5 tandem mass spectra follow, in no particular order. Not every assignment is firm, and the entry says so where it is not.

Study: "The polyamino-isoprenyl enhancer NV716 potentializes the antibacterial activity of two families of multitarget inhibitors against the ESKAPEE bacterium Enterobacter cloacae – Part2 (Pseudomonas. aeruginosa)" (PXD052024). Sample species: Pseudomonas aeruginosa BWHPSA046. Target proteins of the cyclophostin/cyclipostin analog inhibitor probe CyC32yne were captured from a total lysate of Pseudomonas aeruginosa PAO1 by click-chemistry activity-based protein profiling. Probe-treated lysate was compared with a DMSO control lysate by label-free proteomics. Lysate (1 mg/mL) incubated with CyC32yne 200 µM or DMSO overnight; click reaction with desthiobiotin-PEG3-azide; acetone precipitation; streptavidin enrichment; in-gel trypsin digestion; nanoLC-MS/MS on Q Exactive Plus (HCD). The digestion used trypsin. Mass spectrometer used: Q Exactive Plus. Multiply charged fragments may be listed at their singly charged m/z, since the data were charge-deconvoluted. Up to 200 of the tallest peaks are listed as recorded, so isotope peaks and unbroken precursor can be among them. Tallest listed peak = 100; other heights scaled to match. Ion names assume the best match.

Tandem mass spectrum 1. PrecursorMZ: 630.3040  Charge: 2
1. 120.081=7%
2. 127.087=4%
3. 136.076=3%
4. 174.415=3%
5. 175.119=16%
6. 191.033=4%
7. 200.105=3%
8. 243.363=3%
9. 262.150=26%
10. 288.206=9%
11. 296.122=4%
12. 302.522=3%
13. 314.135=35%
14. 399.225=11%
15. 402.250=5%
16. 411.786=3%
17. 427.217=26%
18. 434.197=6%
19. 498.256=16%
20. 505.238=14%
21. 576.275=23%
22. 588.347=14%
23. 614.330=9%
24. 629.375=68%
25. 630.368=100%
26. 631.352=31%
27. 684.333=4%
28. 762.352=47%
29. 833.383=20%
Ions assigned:
175.119 y1 +R
262.150 y2 +S
434.197 y4 +GD
505.238 y5 +A
576.275 y6 +A
762.352 y7 +W
833.383 y8 +A
314.135 b3 +[Formyl]-IGD
427.217 b4 +L
498.256 b5 +A
684.333 b6 +W
296.122 b3-H2O
399.225 a4
Candidate: [Formyl]-IGDLAWAAGDSR, probability 0.90
Modified residues: formylation on the N-terminus
Molecular formula: C54H82N16O19
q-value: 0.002
Order not fixed by the main ion series: I1-D3, G9-D10

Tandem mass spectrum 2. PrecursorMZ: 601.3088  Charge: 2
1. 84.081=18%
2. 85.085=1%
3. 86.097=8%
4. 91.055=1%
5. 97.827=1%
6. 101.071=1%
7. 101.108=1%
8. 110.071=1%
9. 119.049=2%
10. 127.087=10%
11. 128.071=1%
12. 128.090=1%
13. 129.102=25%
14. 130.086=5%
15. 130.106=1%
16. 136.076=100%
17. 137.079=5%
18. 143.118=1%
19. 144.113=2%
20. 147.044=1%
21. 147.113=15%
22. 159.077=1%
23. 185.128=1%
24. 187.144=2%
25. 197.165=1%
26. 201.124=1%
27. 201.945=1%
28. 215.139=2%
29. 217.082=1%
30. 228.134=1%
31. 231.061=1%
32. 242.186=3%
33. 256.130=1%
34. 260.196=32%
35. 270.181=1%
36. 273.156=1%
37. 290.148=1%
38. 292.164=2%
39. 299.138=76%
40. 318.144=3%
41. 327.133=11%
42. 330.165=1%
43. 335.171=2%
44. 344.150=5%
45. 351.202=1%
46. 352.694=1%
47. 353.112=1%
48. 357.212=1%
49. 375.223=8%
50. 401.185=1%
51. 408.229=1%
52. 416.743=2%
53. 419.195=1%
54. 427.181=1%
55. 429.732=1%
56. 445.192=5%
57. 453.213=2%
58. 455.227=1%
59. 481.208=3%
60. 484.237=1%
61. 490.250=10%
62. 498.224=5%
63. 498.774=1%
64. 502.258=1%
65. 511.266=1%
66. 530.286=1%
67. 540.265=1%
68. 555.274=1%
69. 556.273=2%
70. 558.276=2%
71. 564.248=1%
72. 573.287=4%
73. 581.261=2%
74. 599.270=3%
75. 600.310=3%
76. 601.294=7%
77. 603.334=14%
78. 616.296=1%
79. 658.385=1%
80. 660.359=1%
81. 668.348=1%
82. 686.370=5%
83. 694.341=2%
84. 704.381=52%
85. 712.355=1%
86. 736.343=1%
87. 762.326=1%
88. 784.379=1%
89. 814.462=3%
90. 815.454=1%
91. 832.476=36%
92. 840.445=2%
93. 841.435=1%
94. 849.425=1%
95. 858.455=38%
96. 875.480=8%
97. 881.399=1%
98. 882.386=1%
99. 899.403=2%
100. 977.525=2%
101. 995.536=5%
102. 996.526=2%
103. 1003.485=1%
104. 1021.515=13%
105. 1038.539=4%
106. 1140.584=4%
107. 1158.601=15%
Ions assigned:
147.113 y1 +K
260.196 y2 +L
375.223 y3 +D
490.250 y4 +D
603.334 y5 +I
704.381 y6 +T
352.694 y6++
875.480 y7 +K[Carbamyl]
1038.539 y8 +Y
327.133 b2 +YY
129.102 y1-H2O
130.086 y1-NH3
242.186 y2-H2O
357.212 y3-H2O
686.370 y6-H2O
858.455 y7-NH3
429.732 y7-NH3++
1021.515 y8-NH3
511.266 y8-NH3++
481.208 b3-NH3
299.138 a2
187.144 int. TI-CO
215.139 int. TI
231.061 int. DD
273.156 int. K[Carbamyl]T
330.165 int. TID
335.171 int. YK[Carbamyl]
445.192 int. TIDD
84.081 Imm-K-NH3
86.097 Imm-L/I
101.108 Imm-K
136.076 Imm-Y
85.085 Imm-K-NH3 iso1
130.106 y1-H2O iso1
137.079 Imm-Y iso1
Candidate: YYK[Carbamyl]TIDDLK, probability 0.75; or [Carbamyl]-YYKTIDDLK, probability 0.15
The fragments leave the site open.

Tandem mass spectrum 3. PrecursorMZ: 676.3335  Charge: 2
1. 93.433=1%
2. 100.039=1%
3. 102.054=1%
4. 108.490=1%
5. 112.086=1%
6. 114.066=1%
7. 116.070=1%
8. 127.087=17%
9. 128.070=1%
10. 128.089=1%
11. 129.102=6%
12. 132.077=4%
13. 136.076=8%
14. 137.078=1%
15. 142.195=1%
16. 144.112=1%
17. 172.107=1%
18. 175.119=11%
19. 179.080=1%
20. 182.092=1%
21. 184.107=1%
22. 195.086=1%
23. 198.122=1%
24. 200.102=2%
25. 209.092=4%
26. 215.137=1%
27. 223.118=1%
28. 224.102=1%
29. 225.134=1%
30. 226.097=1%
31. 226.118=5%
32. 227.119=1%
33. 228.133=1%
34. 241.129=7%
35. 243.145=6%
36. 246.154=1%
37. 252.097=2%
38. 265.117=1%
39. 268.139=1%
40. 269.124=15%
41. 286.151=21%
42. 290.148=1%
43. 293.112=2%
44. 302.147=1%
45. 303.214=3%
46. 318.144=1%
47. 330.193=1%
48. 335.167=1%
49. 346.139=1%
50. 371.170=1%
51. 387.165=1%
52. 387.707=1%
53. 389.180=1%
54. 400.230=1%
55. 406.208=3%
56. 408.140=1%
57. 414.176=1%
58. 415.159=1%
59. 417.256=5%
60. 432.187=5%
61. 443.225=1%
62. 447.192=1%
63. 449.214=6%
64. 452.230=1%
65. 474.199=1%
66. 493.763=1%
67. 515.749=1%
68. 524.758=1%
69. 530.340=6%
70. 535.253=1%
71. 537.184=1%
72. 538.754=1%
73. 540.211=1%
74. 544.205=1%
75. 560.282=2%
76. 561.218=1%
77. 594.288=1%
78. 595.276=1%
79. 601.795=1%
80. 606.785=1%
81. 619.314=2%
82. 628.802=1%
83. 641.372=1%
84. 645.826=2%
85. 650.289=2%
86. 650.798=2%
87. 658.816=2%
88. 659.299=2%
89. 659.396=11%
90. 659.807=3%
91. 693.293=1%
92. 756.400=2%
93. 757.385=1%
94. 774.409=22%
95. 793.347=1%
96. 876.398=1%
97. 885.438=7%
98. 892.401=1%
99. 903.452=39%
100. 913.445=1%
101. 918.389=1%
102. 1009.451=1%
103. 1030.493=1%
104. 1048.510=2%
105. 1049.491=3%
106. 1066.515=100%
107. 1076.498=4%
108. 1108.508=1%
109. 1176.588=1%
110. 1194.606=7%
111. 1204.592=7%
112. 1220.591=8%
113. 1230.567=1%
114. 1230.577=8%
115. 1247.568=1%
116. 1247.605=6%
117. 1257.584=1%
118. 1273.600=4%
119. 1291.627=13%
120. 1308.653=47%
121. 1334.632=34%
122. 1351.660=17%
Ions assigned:
175.119 y1 +R
303.214 y2 +K
417.256 y3 +N
530.340 y4 +I
330.193 y5++ +E
774.409 y6 +D
387.707 y6++
903.452 y7 +E
452.230 y7++
1066.515 y8 +Y
619.314 y9++ +K[Carbamyl]
286.151 b2 +NK[Carbamyl]
449.214 b3 +Y
400.230 y3-NH3
641.372 y5-H2O
756.400 y6-H2O
757.385 y6-NH3
885.438 y7-H2O
443.225 y7-H2O++
1048.510 y8-H2O
1049.491 y8-NH3
524.758 y8-H2O++
1220.591 y9-NH3
268.139 b2-H2O
269.124 b2-NH3
432.187 b3-NH3
918.389 b7-NH3
1351.660 p
228.133 int. IN
243.145 int. NK
265.117 int. YE-CO
293.112 int. YE
408.140 int. YED
537.184 int. YEDE
102.054 Imm-E
112.086 Imm-R-NH3
136.076 Imm-Y
137.078 Imm-Y iso1
Candidate: NK[Carbamyl]YEDEINKR, probability 0.90
Modified residues: carbamylation on K2
Molecular formula: C56H90N18O21
Order not fixed by the main ion series: none

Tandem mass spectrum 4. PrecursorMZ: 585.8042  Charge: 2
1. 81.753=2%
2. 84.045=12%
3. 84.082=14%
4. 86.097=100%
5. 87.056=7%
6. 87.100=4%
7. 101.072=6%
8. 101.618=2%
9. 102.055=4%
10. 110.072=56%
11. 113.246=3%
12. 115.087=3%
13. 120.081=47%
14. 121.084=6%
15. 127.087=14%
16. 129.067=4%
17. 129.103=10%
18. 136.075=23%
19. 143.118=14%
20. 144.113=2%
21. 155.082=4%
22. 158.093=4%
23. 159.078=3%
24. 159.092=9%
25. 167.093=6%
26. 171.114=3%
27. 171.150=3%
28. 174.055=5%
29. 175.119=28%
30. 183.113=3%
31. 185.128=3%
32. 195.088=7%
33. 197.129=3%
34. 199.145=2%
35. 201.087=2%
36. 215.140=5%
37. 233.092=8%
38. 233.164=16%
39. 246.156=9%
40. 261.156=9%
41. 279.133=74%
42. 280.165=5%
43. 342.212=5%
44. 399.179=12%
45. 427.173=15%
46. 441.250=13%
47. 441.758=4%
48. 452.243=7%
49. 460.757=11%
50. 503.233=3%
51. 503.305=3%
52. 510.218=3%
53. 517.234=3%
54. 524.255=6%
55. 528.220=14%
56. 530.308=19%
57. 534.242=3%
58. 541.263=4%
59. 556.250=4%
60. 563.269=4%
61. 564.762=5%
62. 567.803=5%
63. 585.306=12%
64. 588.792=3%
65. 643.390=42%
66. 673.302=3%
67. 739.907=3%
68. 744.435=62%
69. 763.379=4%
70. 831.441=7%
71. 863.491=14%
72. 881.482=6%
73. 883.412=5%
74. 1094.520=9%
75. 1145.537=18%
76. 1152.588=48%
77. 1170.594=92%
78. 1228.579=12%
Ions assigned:
175.119 y1 +R
530.308 y5
643.390 y6 +L
744.435 y7 +T
881.482 y8 +H
441.250 y8++
233.092 b2 +[Formyl]-GF
427.173 b4 +GH
528.220 b5 +T
883.412 b9
158.093 y1-NH3
342.212 y3-NH3
863.491 y8-H2O
460.757 y9-H2O++
510.218 b5-H2O
399.179 a4
143.118 int. LG-CO
167.093 int. GH-CO
171.114 int. LG
185.128 int. AL
195.088 int. GH
197.129 int. TL-H2O
215.140 int. TL
86.097 Imm-L/I
87.056 Imm-N
110.072 Imm-H
120.081 Imm-F
87.100 Imm-L/I iso1
121.084 Imm-F iso1
Candidate: [Formyl]-GFGHTLGNALR, probability 0.80

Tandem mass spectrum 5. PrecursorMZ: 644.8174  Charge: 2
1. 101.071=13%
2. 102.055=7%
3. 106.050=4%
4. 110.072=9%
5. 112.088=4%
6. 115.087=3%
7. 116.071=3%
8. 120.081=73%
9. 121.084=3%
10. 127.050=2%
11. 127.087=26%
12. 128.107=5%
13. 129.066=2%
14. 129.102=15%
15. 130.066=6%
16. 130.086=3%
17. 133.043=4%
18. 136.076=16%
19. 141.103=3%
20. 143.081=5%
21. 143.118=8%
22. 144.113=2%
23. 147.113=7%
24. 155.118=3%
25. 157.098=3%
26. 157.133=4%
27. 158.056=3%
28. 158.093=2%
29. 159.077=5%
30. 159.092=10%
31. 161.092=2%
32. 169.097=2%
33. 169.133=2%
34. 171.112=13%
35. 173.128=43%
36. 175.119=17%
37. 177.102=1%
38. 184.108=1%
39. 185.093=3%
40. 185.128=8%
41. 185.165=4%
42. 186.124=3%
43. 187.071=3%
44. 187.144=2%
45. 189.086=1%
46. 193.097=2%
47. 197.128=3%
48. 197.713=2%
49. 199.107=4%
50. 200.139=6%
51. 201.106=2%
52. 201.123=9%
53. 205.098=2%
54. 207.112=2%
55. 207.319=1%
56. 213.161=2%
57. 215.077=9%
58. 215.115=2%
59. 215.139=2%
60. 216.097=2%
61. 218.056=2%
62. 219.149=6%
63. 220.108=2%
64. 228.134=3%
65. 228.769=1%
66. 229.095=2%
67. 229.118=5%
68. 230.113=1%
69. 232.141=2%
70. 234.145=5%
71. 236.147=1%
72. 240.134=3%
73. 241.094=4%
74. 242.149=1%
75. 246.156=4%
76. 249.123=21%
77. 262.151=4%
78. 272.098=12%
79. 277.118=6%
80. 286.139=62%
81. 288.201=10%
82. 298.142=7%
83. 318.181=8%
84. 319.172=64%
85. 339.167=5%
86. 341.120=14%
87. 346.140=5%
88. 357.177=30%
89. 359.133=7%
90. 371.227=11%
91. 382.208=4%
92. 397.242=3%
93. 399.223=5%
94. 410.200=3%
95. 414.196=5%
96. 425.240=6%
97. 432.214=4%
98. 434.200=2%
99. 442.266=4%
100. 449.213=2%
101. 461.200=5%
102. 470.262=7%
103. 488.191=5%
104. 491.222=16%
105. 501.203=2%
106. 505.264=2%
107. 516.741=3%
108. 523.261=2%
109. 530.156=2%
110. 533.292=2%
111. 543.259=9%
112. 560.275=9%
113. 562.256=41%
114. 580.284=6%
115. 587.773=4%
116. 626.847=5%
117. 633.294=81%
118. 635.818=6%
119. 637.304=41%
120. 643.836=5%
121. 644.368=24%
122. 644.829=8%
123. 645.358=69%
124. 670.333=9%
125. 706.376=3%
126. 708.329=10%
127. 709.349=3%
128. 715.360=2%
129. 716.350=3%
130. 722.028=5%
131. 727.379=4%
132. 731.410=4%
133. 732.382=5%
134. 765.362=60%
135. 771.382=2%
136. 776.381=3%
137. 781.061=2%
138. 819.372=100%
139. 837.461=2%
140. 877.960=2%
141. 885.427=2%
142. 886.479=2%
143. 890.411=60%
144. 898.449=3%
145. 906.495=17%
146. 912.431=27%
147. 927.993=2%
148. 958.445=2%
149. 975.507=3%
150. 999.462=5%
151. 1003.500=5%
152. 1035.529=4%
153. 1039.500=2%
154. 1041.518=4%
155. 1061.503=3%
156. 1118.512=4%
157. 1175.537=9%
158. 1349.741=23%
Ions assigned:
175.119 y1 +R
262.151 y2 +S
434.200 y3 +D[Carbamidomethyl]
491.222 y4 +G
562.256 y5 +A
633.294 y6 +A
819.372 y7 +W
890.411 y8 +A
1003.500 y9 +L
1118.512 y10 +D
1175.537 y11 +G
171.112 b2 +IG
286.139 b3 +D
399.223 b4 +L
470.262 b5 +A
727.379 b7 +WA
158.093 y1-NH3
143.118 a2
371.227 a4
442.266 a5
635.818 p-H2O++
357.177 int. GDLA
112.088 Imm-R-NH3
159.092 Imm-W
Candidate: IGDLAWAAGD[Carbamidomethyl]SR, probability 0.45